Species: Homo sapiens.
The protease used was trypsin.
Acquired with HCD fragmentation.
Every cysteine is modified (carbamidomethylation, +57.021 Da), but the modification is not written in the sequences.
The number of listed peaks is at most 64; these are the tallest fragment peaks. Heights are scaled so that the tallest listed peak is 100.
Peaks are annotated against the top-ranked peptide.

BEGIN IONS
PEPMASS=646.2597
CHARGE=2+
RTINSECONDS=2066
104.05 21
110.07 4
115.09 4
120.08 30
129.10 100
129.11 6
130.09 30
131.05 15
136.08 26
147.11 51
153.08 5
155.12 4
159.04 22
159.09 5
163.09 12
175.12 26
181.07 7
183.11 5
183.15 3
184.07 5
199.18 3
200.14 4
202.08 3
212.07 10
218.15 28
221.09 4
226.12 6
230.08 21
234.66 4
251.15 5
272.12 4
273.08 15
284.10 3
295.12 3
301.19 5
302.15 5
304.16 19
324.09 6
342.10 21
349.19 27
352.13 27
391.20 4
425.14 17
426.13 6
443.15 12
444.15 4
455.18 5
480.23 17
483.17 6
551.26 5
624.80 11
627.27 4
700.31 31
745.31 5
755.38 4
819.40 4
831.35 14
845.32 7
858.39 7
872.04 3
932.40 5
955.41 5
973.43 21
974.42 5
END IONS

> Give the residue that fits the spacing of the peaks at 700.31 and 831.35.
That is a gap of 131.04, so it matches methionine (M) (residue mass 131.04).

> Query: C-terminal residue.
The residue is lysine (K).

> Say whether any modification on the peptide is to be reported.
Yes, it bears carbamylation on the N-terminus.

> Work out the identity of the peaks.
147.11: y1 +K
218.15: y2 +A
349.19: y3 +M
480.23: y4 +M
700.31: y6 +GY
831.35: y7 +M
932.40: y8 +T
159.04: b1 +(+43.01)-D
273.08: b2 +N
129.10: y1-H2O
130.09: y1-NH3
200.14: y2-H2O
342.10: b3-H2O
443.15: b4-H2O
131.05: a1
184.07: internal NS-H2O
202.08: internal NS
221.09: internal GY
352.13: internal MGY
483.17: internal MGYM
104.05: Imm-M
136.08: Imm-Y

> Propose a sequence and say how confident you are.
#1 (+43.01)-DNSTMGYMMAK (99%)